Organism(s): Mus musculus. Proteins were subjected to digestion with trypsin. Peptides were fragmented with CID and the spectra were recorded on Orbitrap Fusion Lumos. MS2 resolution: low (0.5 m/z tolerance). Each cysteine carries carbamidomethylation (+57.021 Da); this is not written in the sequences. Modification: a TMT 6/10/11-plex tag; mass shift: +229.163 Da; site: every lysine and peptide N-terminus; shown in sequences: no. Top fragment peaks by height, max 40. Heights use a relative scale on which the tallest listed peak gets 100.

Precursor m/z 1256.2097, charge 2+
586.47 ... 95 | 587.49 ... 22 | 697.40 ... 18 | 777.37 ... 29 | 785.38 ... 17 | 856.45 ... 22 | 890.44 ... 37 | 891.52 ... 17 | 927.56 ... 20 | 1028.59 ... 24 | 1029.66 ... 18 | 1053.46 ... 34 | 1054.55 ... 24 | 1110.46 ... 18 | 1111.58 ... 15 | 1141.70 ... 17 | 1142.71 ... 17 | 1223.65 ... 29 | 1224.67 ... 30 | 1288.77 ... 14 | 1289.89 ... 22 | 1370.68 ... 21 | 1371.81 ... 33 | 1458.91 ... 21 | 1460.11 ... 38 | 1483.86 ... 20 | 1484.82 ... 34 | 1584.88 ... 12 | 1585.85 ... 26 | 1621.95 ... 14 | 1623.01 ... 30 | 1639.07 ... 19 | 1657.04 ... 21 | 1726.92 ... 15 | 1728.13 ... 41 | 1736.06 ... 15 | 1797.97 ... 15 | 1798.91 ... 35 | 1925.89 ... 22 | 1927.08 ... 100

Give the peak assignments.
586.47 = y3 | 785.38 = y5 | 856.45 = y6 | 927.56 = y7 | 1028.59 = y8 | 1141.70 = y9 | 1288.77 = y10 | 1458.91 = y12 | 1621.95 = y13 | 777.37 = b7 | 890.44 = b8 | 1053.46 = b9 | 1110.46 = b10 | 1223.65 = b11 | 1370.68 = b12 | 1483.86 = b13 | 1584.88 = b14 | 1726.92 = b16 | 1797.97 = b17 | 1925.89 = b18 | 697.40 = y4-NH3 | 587.49 = y3 13C | 891.52 = b8 13C | 1029.66 = y8 13C | 1054.55 = b9 13C | 1111.58 = b10 13C

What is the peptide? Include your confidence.
MGGSSGALYGLFLTAAAQPLK
Certainty: 0.99

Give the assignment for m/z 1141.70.
m/z 1141.70 is identified as y9, representing the last 9 residues (LTAAAQPLK), charge 1+.

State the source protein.
Triokinase/FMN cyclase (Tkfc, Q8VC30), residues 443 to 463.

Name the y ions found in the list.
y3, y5, y6, y7, y8, y9, y10, y12 and y13.

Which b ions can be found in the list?
b7, b8, b9, b10, b11, b12, b13, b14, b16, b17 and b18.